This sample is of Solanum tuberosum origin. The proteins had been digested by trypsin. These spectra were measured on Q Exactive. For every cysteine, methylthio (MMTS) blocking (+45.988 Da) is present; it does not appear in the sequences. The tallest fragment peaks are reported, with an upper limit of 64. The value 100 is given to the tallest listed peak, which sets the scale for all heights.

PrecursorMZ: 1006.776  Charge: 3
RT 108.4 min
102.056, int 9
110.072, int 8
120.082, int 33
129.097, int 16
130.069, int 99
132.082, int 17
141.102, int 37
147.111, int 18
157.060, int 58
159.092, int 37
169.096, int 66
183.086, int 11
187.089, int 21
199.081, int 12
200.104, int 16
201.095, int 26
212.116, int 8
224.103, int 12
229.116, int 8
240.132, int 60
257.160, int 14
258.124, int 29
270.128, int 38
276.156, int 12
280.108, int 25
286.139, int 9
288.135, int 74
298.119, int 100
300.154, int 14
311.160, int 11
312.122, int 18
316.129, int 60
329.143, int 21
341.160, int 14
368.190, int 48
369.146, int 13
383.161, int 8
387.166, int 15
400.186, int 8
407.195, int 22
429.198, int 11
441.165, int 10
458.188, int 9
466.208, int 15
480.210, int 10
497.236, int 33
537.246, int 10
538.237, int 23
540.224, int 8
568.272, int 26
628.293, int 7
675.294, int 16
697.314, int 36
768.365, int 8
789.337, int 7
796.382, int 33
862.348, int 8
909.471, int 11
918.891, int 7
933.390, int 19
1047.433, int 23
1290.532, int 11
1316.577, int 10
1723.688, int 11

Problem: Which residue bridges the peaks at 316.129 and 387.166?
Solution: Gap of 71.037 observed, consistent with residue mass 71.037 for alanine (A).

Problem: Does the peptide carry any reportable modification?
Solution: No modification to report.

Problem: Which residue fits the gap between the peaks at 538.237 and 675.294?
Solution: Gap: 137.057 | Match: histidine (H) | Residue mass: 137.059

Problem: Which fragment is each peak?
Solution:
mz,ion
147.11,y1
276.16,y2
407.20,y3
538.24,y4
675.29,y5
789.34,y6
933.39,y8
1047.43,y9
1290.53,y11
1723.69,y15
862.35,y15++
918.89,y16++
1316.58,y24++
316.13,b2
387.17,b3
130.07,y2-NH3++
329.14,y5-H2O++
458.19,y8-H2O++
298.12,b2-H2O
466.21,b4-H2O
537.25,b5-H2O
102.06,a1
288.14,a2
141.10,internal-AP-CO
169.10,internal-AP
200.10,internal-AQ
229.12,internal-EV
240.13,internal-APA
258.12,internal-WA
286.14,internal-IGD
300.15,internal-AEV
368.19,internal-PAAQ
429.20,internal-EAEV
497.24,internal-PAAQE
568.27,internal-PAAQEA
110.07,H immonium
120.08,F immonium
159.09,W immonium

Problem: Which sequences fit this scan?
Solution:
* EWAPAAQEAEVIGDFNGWNGSNHMMEK - 99%